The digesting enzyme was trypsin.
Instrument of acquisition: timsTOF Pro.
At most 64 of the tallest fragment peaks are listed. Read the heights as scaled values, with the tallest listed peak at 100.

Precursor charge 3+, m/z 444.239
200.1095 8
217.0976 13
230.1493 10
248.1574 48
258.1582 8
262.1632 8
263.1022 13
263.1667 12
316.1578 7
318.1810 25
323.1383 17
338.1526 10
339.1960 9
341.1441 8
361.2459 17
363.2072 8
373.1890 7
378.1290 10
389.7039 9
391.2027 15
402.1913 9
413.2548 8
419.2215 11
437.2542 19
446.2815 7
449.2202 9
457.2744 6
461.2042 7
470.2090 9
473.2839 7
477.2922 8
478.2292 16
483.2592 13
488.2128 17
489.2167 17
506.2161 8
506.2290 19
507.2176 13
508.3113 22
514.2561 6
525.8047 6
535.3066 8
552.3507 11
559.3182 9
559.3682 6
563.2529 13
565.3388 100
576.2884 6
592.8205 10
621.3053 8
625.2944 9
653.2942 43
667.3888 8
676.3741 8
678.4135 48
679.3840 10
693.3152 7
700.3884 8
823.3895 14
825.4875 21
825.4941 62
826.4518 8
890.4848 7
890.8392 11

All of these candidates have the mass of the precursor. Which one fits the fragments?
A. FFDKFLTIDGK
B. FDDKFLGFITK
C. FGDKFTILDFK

Result: B, FDDKFLGFITK. Matched b and y fragment ions: 0 for A, 13 for B and 0 for C.

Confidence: very strong
Marked peaks:
248.1574: y2
361.2459: y3
508.3113: y4
565.3388: y5
678.4135: y6
825.4875: y7
413.2548: y7++
477.2922: y8++
263.1022: b2
378.1290: b3
506.2290: b4
653.2942: b5
823.3895: b7
230.1493: y2-H2O
525.8047: y9-H2O++
488.2128: b4-H2O
478.2292: a4
625.2944: a5
318.1810: int. FLG